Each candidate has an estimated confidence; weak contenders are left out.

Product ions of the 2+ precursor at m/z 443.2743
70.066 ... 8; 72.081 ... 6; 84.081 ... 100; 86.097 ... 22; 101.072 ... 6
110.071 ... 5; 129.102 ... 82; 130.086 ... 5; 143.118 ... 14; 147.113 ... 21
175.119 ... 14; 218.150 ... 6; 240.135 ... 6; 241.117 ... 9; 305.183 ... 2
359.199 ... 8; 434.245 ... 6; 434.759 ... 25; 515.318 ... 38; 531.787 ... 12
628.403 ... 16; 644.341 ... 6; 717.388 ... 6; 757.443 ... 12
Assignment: KEIPLSAK
Estimated probability: 0.50
Alternative assignments: KELPLSAK (0.50)
Mass alone cannot separate the I and L versions.
Fragment annotation for the leading candidate: 70.066 [imm. P], 84.081 [imm. K-NH3], 86.097 [imm. L/I], 129.102 [y1-H2O+], 130.086 [y1-NH3+], 147.113 [y1+], 218.150 [y2+], 240.135 [b2-H2O+], 241.117 [b2-NH3+], 305.183 [y3+], 434.759 [p-NH3++], 515.318 [y5+], 628.403 [y6+], 757.443 [y7+]

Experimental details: Species sampled: Pseudomonas putida KT2440. The sample: strain: PaW85 (KT2440 isogenic); material: whole cells; genotype: wild type; medium: M9 glucose + casamino acids; time: mid-log phase. Cleavage enzyme: trypsin. Measurements were performed with LTQ Orbitrap XL as the instrument.